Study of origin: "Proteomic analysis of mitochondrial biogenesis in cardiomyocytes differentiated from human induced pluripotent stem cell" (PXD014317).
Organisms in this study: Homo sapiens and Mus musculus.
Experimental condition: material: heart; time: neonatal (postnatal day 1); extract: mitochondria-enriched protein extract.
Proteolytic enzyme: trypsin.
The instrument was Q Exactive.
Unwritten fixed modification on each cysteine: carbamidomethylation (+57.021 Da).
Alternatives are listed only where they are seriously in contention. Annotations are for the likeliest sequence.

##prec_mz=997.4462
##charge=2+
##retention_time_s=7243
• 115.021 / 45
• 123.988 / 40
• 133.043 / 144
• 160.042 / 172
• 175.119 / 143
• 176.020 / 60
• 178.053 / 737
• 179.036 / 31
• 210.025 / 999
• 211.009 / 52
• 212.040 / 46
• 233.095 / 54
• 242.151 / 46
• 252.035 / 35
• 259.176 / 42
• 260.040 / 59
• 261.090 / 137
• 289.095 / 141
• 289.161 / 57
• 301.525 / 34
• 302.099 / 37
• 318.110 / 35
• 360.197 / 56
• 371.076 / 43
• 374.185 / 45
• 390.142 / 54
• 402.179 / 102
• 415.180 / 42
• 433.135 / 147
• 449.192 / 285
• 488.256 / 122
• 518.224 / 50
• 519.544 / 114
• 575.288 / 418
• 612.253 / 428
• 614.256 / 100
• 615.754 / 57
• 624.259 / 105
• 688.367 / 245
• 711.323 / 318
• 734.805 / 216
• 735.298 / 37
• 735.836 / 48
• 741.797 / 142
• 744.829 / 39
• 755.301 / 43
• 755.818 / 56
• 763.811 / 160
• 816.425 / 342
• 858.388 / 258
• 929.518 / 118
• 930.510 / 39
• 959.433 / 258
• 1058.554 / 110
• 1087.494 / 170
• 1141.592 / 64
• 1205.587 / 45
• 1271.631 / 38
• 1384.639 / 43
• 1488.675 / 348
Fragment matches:
175.12: y1
289.16: y2
360.20: y3
488.26: y4
575.29: y5
688.37: y6
816.43: y7
929.52: y8
1058.55: y9
1205.59: y10
261.09: b2
318.11: b3
433.14: b4
1141.59: y10-CH4SO
233.10: a2
302.10: int EGD
415.18: int EGDL
518.22: int M[Oxidation]EIQ
Match: MEGDLNEM[Oxidation]EIQLSQANR
Estimated probability: 0.99
Precursor error: -5.1 ppm | Matched intensity: 26% | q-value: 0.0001 | Precursor neutral mass: 1992.878 Da | Residues whose order the peaks leave open: M1-E2, L5-E7